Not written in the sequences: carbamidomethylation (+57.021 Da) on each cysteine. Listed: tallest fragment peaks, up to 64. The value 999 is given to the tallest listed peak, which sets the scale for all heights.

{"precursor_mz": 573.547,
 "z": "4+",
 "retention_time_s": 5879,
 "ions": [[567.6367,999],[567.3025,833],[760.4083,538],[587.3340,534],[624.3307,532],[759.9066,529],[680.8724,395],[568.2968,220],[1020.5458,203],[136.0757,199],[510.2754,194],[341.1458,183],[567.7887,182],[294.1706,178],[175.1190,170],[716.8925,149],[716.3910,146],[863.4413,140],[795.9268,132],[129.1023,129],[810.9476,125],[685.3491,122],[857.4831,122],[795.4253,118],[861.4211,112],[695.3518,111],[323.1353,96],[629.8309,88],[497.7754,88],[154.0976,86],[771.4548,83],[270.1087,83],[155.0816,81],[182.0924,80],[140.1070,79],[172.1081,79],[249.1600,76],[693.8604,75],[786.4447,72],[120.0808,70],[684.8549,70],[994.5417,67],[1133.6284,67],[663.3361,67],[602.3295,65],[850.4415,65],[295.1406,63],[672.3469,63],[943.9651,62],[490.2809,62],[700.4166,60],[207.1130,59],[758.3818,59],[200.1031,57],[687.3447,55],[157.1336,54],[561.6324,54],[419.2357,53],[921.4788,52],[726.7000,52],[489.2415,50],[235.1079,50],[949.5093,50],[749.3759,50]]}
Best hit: LYKEELEQTYHAK(+56.03)LENAR
Conf.: 0.90
Not ruled out: none close
Protein: Lamin-B1 (LMNB1, P20700)
Protein positions: 259-276
Order not fixed by the main ion series: E15-A17
Annotation:
imm Y: 136.0757
y1: 175.1190
a2: 249.1600
y4: 489.2415
y8²⁺: 497.7754
b9²⁺: 567.7887
y5: 602.3295
y10²⁺: 629.8309
b5: 663.3361
y16³⁺: 672.3469
y11-H2O²⁺: 684.8549
y11-NH3²⁺: 685.3491
y11²⁺: 693.8604
y17³⁺: 726.7000
y12-H2O²⁺: 749.3759
y12²⁺: 758.3818
y6: 786.4447
y7: 857.4831
y15²⁺: 943.9651
y8: 994.5417

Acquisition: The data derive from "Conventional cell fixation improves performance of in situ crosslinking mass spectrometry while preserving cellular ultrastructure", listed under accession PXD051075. Organisms in this study: Escherichia coli and Homo sapiens. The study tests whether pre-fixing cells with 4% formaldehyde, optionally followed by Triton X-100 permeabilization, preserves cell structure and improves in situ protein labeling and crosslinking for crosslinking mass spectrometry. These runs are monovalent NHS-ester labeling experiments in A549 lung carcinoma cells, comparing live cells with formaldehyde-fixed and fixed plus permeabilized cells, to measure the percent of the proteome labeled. Live, formaldehyde-fixed or fixed+permeabilized A549 cells labeled with 1 mM NHS ester for 30 min, Tris-quenched, formaldehyde reversed by boiling, SP3 cleanup, trypsin digest, C18 ZipTip; nanoLC C18 50 cm, Orbitrap Eclipse DDA stepped HCD. Experimental condition: strain: A549; material: cells; treatment: 4% formaldehyde fixation; dose: 1 mM labeling reagent; time: 30 min labeling; medium: Ham's F-12K with 10% FBS. The protease used was trypsin. Fragment spectra were generated by HCD and measured on Orbitrap Eclipse.